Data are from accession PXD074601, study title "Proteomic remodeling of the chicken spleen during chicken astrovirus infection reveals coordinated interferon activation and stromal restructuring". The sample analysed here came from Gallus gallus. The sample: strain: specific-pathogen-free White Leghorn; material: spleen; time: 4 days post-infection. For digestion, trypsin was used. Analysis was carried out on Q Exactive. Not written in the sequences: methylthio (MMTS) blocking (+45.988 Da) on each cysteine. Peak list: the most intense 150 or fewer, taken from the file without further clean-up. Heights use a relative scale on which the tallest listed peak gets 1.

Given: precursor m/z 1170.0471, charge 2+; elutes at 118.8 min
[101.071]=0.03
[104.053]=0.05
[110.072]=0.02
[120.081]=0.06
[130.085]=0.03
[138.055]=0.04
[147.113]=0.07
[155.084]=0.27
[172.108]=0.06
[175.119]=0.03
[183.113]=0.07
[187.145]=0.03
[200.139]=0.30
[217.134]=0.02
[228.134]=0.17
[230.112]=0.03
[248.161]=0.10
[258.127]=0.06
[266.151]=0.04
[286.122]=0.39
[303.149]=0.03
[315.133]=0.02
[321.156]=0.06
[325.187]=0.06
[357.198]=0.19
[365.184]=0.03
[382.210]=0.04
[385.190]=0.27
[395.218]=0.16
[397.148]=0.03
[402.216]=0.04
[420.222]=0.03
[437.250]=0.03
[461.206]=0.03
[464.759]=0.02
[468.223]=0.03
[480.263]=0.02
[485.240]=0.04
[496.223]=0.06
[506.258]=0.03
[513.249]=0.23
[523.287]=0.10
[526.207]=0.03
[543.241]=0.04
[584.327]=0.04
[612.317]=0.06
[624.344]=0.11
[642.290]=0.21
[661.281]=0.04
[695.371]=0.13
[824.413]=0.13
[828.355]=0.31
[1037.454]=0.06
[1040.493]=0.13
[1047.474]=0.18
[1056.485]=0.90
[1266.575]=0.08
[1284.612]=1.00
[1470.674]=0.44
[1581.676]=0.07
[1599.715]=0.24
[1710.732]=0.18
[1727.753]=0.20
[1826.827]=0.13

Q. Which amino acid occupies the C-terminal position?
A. It is lysine (K).

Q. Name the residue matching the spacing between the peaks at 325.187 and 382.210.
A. A gap of 57.023 fits glycine (G), residue mass 57.021.

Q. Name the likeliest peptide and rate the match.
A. NLPGMVQEGEPFSEEATQFTK (0.99)

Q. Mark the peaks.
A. 147.113 y(1); 248.161 y(2); 523.287 y(4); 695.371 y(6); 824.413 y(7); 1040.493 y(9); 1284.612 y(11); 1470.674 y(13); 1599.715 y(14); 1826.827 y(16); 1056.485 y(19)²⁺; 228.134 b(2); 325.187 b(3); 382.210 b(4); 513.249 b(5); 612.317 b(6); 130.085 y(1)-NH3; 506.258 y(4)-NH3; 1047.474 y(19)-H2O²⁺; 365.184 b(4)-NH3; 496.223 b(5)-NH3; 200.139 a(2); 230.112 internal TQ; 286.122 internal PGM; 385.190 internal PGMV; 461.206 internal EPFS; 642.290 internal PGMVQE; 661.281 internal PFSEEA; 101.071 imm(Q); 104.053 imm(M); 120.081 imm(F)